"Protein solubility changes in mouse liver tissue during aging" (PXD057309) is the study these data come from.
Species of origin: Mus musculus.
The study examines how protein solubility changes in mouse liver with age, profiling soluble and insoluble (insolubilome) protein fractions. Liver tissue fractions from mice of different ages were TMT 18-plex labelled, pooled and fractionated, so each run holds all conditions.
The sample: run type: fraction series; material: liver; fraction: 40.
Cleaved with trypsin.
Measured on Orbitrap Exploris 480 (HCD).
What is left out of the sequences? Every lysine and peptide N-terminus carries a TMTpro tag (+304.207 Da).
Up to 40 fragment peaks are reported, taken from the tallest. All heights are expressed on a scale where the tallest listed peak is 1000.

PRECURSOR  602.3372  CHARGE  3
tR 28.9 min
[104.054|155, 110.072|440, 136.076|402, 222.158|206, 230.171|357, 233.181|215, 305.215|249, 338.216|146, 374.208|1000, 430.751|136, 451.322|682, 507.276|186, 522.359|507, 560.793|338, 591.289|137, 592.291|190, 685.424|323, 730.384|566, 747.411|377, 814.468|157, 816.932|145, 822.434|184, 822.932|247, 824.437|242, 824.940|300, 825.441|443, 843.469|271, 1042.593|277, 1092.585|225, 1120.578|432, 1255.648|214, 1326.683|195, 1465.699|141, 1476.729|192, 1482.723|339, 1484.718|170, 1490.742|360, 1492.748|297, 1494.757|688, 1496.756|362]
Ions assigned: 451.322 [y1+ +K], 522.359 [y2+ +A], 685.424 [y3+ +Y], 814.468 [y4+ +E], 747.411 [b4+], 374.208 [b4++], 430.751 [b5++ +L], 1120.578 [b7+ +ME], 560.793 [b7++], 730.384 [b4-NH3+], 843.469 [b5-NH3+], 1092.585 [a7+], 104.054 [M immonium], 136.076 [Y immonium], 305.215 [whole tag]
Peptide matches:
  GRNDLMEYAK	99%
Modifications: only the fixed ones
Formula: C66[13C]14H131N17[15N]4O23S
Calculated mass: 1803.9798 Da
From protein: Argininosuccinate synthase (Ass1, P16460)
Residues: 156-165
Neutral mass: 1803.990 Da